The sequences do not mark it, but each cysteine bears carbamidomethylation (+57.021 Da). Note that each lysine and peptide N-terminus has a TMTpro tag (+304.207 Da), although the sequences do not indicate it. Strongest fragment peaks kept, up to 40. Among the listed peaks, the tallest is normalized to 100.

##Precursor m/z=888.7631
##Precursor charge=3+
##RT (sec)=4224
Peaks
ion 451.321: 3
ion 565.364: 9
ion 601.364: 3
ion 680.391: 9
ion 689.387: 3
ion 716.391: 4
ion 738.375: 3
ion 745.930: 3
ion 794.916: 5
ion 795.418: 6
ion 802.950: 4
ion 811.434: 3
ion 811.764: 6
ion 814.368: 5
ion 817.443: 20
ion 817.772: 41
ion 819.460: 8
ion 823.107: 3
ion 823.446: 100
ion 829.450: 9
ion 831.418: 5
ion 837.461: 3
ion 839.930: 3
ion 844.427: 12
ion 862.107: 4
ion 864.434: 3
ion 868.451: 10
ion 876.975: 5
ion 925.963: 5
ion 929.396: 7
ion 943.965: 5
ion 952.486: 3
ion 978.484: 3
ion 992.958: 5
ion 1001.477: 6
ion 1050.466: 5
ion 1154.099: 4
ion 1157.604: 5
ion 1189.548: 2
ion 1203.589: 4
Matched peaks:
- 451.321: y(1) +K
- 565.364: y(2) +N
- 680.391: y(3) +D
- 795.418: y(4) +D
- 1189.548: y(7) +LNS(+79.97)
- 811.434: y(8)++ +K
- 868.451: y(9)++ +N
- 925.963: y(10)++ +D
- 814.368: b(4)
- 929.396: b(5) +D
- 738.375: b(7)++ +NK
- 794.916: b(8)++ +L
- 992.958: b(11)++ +NS(+79.97)D
- 1050.466: b(12)++ +D
- 864.434: y(5)-H3PO4
- 978.484: y(6)-H3PO4
- 819.460: y(9)-H3PO4++
- 876.975: y(10)-H3PO4++
- 601.364: b(3)-H3PO4
- 716.391: b(4)-H3PO4
- 831.418: b(5)-H3PO4
- 689.387: b(7)-H3PO4++
- 745.930: b(8)-H3PO4++
- 802.950: b(9)-H3PO4++
- 943.965: b(11)-H3PO4++
- 1001.477: b(12)-H3PO4++
Candidate sequences:
1. LNS(+79.97)DDNKLNS(+79.97)DDNK [secure, 99%]
Modifications: phosphorylation on S3 and phosphorylation on S10 | Explained intensity: 38% | Bonds covered: 9 of 13 | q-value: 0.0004 | Source protein: LisH domain-containing protein, putative (PF3D7_1303400, Q8IET1) | Organism: Plasmodium falciparum | Observed mass: 2663.267 Da | Residues the ladder does not order: L1-D4, N9-S10

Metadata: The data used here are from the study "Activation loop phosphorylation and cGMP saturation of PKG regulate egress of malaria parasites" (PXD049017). Sample species: Plasmodium falciparum 3D7. Experimental condition: strain: 3D7; material: schizonts; treatment: compound 2 for 2 h then washout for 15 min; extract: phosphopeptides (SMOAC TiO2 and Fe-NTA), high pH reversed-phase fraction; tmt mix: PKG-GFP control, pkg T695A and pkg T695E lines (rapamycin treated), 3 biological x 2 technical replicates; fraction: 4. Digestion enzyme: trypsin. Peptides were fragmented with CID and the spectra were recorded on Orbitrap Eclipse.